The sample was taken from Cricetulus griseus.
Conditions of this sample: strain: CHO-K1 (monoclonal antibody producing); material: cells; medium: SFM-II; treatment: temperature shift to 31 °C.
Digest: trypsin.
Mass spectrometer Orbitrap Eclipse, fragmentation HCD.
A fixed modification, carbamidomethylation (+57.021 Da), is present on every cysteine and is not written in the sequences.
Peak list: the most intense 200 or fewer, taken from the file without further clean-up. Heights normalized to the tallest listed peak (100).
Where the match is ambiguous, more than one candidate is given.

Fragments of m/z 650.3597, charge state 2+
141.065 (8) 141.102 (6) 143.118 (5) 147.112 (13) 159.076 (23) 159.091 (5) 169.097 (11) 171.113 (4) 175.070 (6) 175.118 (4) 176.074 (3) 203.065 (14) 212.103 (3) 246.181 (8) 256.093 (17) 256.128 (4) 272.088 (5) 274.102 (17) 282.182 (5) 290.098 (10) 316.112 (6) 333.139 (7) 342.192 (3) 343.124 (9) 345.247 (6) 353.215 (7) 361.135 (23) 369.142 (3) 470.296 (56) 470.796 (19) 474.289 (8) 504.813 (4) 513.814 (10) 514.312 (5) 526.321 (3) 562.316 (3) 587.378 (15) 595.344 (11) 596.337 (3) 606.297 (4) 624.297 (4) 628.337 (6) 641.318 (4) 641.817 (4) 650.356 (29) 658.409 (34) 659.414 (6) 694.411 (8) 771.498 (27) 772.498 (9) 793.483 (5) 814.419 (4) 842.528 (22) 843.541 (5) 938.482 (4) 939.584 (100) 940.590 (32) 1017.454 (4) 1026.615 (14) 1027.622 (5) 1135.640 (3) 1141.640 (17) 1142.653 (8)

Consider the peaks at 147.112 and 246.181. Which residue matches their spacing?
Peak-to-peak difference 99.069; matches valine (V), residue mass 99.068.

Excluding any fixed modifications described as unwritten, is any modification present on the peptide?
The answer is no.

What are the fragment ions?
- 141.065: b2-H2O
- 141.102: int PA-CO
- 147.112: y1
- 159.076: b2
- 169.097: int PA
- 175.070: int SD-CO
- 203.065: int SD
- 246.181: y2
- 256.093: b3-H2O
- 256.128: int SPA
- 272.088: int SDS-H2O
- 274.102: b3
- 282.182: int PAL
- 290.098: int SDS
- 333.139: a4
- 343.124: b4-H2O
- 345.247: y3
- 353.215: int PALA
- 361.135: b4
- 470.296: y9^2
- 470.796: y9^2 13C
- 474.289: y4
- 504.813: y10-H2O^2
- 513.814: y10^2
- 514.312: y10^2 13C
- 562.316: y11-H2O^2
- 587.378: y5
- 595.344: int PALAIE
- 624.297: b7-H2O
- 650.356: parent^2
- 658.409: y6
- 659.414: y6 13C
- 771.498: y7
- 772.498: y7 13C
- 842.528: y8
- 939.584: y9
- 940.590: y9 13C
- 1026.615: y10
- 1027.622: y10 13C
- 1141.640: y11

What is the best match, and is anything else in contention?
ASDSPALAIEVVK
Confidence: high, 99%